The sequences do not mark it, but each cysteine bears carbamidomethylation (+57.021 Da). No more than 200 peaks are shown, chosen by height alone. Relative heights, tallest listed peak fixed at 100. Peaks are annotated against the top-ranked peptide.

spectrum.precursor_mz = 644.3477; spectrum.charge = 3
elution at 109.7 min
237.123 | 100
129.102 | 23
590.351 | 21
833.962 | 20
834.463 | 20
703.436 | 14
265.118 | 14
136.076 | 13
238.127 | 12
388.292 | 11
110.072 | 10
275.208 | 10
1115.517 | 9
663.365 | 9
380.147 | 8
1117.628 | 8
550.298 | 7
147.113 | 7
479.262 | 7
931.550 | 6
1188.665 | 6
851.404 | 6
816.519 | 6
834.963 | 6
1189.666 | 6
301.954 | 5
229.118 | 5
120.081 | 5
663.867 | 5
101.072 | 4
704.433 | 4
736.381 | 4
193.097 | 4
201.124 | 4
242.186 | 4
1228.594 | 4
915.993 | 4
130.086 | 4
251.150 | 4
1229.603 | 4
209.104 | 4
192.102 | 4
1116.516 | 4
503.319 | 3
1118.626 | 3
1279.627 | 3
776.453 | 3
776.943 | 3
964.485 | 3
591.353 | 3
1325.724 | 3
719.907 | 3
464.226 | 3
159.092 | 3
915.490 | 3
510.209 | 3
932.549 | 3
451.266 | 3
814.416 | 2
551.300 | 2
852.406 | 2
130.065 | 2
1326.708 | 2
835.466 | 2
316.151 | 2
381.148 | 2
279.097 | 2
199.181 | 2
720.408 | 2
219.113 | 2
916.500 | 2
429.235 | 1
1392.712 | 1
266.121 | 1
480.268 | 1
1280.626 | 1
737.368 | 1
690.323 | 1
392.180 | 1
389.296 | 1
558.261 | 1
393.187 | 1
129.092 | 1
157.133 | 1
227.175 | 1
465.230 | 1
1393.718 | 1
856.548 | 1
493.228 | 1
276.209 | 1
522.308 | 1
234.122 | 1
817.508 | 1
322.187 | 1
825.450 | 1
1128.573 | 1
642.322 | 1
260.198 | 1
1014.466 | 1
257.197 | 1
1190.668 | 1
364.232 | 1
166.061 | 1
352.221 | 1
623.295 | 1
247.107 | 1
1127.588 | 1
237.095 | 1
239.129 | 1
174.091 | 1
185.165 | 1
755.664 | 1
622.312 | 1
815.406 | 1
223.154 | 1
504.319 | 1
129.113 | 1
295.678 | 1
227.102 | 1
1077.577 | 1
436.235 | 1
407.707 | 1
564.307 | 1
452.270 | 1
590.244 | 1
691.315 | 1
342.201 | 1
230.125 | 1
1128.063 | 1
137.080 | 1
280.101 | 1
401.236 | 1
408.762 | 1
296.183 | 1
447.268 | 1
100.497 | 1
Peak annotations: 110.072 [H immonium] | 129.102 [y1-H2O] | 130.086 [y1-NH3] | 136.076 [Y immonium] | 137.080 [Y immonium iso1] | 147.113 [y1] | 159.092 [W immonium] | 199.181 [internal LL-CO] | 201.124 [internal IS] | 209.104 [internal HA] | 223.154 [internal LH-CO] | 227.175 [internal LL] | 229.118 [internal DL] | 237.123 [a2] | 238.127 [a2 iso1] | 239.129 [a2 iso2] | 242.186 [internal IK] | 247.107 [b2-H2O] | 251.150 [internal LH] | 257.197 [y2-H2O] | 265.118 [b2] | 266.121 [b2 iso1] | 275.208 [y2] | 276.209 [y2 iso1] | 279.097 [internal YD] | 280.101 [internal YD iso1] | 295.678 [y5^2] | 316.151 [internal ISD] | 322.187 [internal LHA] | 342.201 [internal DLL] | 352.221 [y6^2] | 364.232 [internal LLH] | 380.147 [b3] | 381.148 [b3 iso1] | 388.292 [y3] | 389.296 [y3 iso1] | 392.180 [internal YDL] | 407.707 [b7^2] | 408.762 [y7^2] | 429.235 [internal DIIS] | 479.262 [internal DLLH] | 480.268 [internal DLLH iso1] | 493.228 [b4] | 503.319 [y4] | 504.319 [y4 iso1] | 510.209 [internal HAWD] | 558.261 [b9^2] | 590.351 [y5] | 591.353 [y5 iso1] | 663.365 [y11^2] | 663.867 [y11^2 iso1] | 703.436 [y6] | 719.907 [y12^2] | 720.408 [y12^2 iso1] | 776.453 [y13^2] | 814.416 [b7] | 816.519 [y7] | 825.450 [y14-NH3^2] | 833.962 [y14^2] | 834.463 [y14^2 iso1] | 834.963 [y14^2 iso2] | 835.466 [y14^2 iso3] | 915.490 [y15^2] | 915.993 [y15^2 iso1] | 916.500 [y15^2 iso2] | 931.550 [y8] | 932.549 [y8 iso1] | 1115.517 [b9] | 1116.516 [b9 iso1] | 1117.628 [y9] | 1118.626 [y9 iso1] | 1188.665 [y10] | 1189.666 [y10 iso1] | 1190.668 [y10 iso2] | 1228.594 [b10] | 1229.603 [b10 iso1] | 1325.724 [y11]
Best match: TYDLLHAWDIISDIKK
Probability correct: 99%
Modifications: none
Monoisotopic mass: 1930.0200 Da
Precursor error: +0.7 ppm
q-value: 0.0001
Precursor neutral mass: 1930.021 Da

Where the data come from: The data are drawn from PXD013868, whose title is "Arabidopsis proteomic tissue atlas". The specimen is from Arabidopsis thaliana. Conditions of this sample: strain: Columbia-0; genotype: wild type. Digestion was done with trypsin. Instrument: Q Exactive HF (fragmentation by HCD).